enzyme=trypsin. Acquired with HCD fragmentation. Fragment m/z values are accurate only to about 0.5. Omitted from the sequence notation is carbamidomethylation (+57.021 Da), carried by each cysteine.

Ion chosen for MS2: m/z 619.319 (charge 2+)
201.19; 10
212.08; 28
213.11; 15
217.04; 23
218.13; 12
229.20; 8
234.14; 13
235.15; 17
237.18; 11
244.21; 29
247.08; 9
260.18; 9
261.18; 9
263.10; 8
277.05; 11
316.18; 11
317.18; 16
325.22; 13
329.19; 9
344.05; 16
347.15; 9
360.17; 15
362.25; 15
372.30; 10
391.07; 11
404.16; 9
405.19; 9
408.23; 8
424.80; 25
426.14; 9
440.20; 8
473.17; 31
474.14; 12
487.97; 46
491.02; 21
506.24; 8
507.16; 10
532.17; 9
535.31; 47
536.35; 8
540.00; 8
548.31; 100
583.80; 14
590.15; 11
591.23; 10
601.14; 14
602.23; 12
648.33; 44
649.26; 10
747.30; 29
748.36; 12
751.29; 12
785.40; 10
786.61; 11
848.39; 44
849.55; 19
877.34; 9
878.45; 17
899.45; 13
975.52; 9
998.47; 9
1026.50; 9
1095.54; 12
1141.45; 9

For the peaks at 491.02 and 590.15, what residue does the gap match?
The separation is 99.13, consistent with valine (V) at residue mass 99.07.

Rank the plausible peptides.
[-17.0265]-QYSEVISTLSK
Probability correct: 99%

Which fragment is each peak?
y2 = 234.14, a2 = 247.08, y3-18 = 329.19, b3-18 = 344.05, y3 = 347.15, b3 = 362.25, b4-18 = 473.17, b4 = 491.02, y5 = 535.31, y5 iso1 = 536.35, b5 = 590.15, y6 = 648.33, y6 iso1 = 649.26, y7 = 747.30, y7 iso1 = 748.36